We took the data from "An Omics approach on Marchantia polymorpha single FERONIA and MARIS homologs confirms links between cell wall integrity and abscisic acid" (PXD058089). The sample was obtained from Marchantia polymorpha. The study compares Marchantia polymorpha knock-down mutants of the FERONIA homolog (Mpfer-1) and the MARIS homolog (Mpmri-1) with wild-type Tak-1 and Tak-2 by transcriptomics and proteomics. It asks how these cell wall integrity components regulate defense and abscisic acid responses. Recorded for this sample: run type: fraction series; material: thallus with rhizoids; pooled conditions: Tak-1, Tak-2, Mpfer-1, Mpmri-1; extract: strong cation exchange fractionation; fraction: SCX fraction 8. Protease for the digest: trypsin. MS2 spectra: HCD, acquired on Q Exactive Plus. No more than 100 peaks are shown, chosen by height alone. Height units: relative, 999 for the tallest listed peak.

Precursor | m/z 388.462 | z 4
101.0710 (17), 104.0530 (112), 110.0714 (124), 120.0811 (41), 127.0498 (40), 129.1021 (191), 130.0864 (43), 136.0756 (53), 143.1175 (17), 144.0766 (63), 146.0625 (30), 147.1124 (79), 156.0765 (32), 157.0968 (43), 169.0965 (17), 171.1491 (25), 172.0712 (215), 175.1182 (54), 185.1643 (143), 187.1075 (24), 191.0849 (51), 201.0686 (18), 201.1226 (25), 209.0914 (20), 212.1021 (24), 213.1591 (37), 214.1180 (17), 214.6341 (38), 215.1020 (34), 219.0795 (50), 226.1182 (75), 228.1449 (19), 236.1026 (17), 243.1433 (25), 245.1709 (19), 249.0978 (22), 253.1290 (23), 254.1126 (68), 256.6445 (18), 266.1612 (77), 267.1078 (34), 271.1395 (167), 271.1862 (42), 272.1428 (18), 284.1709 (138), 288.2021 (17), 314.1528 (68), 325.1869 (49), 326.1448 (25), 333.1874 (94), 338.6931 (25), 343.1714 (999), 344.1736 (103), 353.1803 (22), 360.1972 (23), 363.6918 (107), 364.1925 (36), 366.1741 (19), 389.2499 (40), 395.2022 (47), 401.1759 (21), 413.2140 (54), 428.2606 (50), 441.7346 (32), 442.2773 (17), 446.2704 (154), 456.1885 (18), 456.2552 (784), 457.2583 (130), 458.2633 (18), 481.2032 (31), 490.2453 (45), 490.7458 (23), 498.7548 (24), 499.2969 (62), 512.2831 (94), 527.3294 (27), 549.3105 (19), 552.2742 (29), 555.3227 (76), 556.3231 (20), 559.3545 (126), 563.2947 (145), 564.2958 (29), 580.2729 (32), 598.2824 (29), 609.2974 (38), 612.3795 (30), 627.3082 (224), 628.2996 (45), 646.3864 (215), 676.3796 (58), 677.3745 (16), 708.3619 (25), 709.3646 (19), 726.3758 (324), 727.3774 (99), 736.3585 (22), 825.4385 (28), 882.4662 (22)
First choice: RADIVNGVVDVEHK (99%)
Theoretical neutral mass: 1549.8213 Da
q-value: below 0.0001
Neutral mass: 1549.819 Da
Fragment ions: 110.0714 (imm(H)), 129.1021 (y1-H2O), 130.0864 (y1-NH3), 144.0766 (NG-CO internal), 147.1124 (y1), 157.0968 (GV internal), 172.0712 (NG internal), 185.1643 (IV-CO internal), 187.1075 (VD-CO internal), 213.1591 (IV internal), 214.1180 (VN internal), 215.1020 (VD internal), 228.1449 (b2), 249.0978 (EH-H2O internal), 256.6445 (y4 2+), 266.1612 (y2-H2O), 267.1078 (EH internal), 271.1395 (VNG internal), 272.1428 (VNG internal iso1), 284.1709 (y2), 326.1448 (b3-NH3), 343.1714 (b3), 344.1736 (b3 iso1), 366.1741 (VEH internal), 395.2022 (y3-H2O), 413.2140 (y3), 428.2606 (a4), 441.7346 (y8 2+), 456.2552 (b4), 457.2583 (b4 iso1), 458.2633 (b4 iso2), 481.2032 (DVEH internal), 490.2453 (y9-NH3 2+), 490.7458 (y9-NH3 2+ iso1), 498.7548 (y9 2+), 512.2831 (y4), 527.3294 (a5), 555.3227 (b5), 556.3231 (b5 iso1), 609.2974 (y5-H2O), 627.3082 (y5), 708.3619 (y6-H2O), 709.3646 (y6-H2O iso1), 825.4385 (y7), 882.4662 (y8)